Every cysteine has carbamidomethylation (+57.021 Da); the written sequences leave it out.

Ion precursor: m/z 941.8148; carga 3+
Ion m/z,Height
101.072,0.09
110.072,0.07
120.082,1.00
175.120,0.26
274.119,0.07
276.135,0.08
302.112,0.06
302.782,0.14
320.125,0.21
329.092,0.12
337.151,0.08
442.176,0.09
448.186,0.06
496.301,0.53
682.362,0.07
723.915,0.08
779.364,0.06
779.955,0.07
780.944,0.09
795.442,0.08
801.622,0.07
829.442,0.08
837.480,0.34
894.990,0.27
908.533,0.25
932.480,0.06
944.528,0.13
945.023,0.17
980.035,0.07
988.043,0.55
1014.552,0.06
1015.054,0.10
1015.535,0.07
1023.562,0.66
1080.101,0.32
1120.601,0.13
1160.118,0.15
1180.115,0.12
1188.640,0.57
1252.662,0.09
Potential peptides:
1) DGFQGCLASVDLNGRLPDLIADALHR: 99%
Modifications: only the fixed ones; Formula: C121H195N37O39S; Calculated mass: 2822.4134 Da; Precursor mass error: +3.3 ppm; Intensity explained: 85%; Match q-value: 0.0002; Measured neutral mass: 2822.423 Da
Matched peaks: {"imm. Q": 101.07, "imm. H": 110.07, "imm. F": 120.08, "y1": 175.12, "internal FQ": 276.14, "b3-H2O": 302.11, "b3": 320.13, "b4": 448.19, "y4": 496.30, "y6": 682.36, "y13++": 723.92, "y14++": 780.94, "y7": 795.44, "y15++": 837.48, "y16++": 894.99, "y8": 908.53, "y17++": 944.53, "y17++ M+1": 945.02, "y18++": 988.04, "y19-H2O++": 1014.55, "y19-NH3++": 1015.05, "y9": 1023.56, "y20++": 1080.10, "y21++": 1160.12, "y22-NH3++": 1180.12, "y22++": 1188.64, "y23++": 1252.66}

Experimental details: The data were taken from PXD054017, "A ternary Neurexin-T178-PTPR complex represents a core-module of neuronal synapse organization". The study covers Mus musculus and Rattus norvegicus. The proteins had been digested by trypsin. Method used for fragmentation: HCD.